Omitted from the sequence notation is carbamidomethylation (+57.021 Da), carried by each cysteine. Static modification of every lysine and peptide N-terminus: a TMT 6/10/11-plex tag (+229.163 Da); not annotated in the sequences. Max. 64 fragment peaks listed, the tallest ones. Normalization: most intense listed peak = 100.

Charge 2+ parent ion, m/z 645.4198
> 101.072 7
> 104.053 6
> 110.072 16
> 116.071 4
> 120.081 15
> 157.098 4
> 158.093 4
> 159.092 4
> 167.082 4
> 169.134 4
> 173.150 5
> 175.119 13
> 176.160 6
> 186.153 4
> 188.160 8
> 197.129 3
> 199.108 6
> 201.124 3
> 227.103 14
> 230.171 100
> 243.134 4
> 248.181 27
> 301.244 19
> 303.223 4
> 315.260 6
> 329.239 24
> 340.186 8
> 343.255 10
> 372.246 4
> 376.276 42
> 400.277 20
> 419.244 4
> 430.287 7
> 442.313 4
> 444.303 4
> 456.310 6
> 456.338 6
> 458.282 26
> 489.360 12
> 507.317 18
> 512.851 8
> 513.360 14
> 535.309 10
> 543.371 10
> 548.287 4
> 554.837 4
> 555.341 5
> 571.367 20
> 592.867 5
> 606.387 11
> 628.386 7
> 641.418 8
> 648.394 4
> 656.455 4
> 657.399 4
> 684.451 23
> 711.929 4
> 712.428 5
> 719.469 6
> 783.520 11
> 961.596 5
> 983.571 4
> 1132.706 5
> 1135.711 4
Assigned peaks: {"376.28": "y1 +K", "507.32": "y2 +M", "606.39": "y3 +V", "719.47": "y4 +L", "961.60": "y6 +EL", "329.24": "b1 +V", "458.28": "b2 +E", "571.37": "b3 +L", "684.45": "b4 +L", "783.52": "b5 +V", "301.24": "a1", "430.29": "a2", "543.37": "a3", "656.46": "a4", "104.05": "imm M", "230.17": "cleaved tag"}
What it could be:
* VELLVMK | 99%
Mods: only the fixed ones | Theoretical neutral mass: 1288.8194 Da | Precursor error: +4.4 ppm | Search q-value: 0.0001 | Protein: 26S proteasome non-ATPase regulatory subunit 13 (Psmd13, Q9WVJ2) | Protein positions: 307-313 | Observed mass: 1288.825 Da

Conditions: organism=Mus musculus. Sample details: material: skeletal muscle. Protein cleavage by trypsin. The mass spectrometer used for acquisition was Q Exactive HF.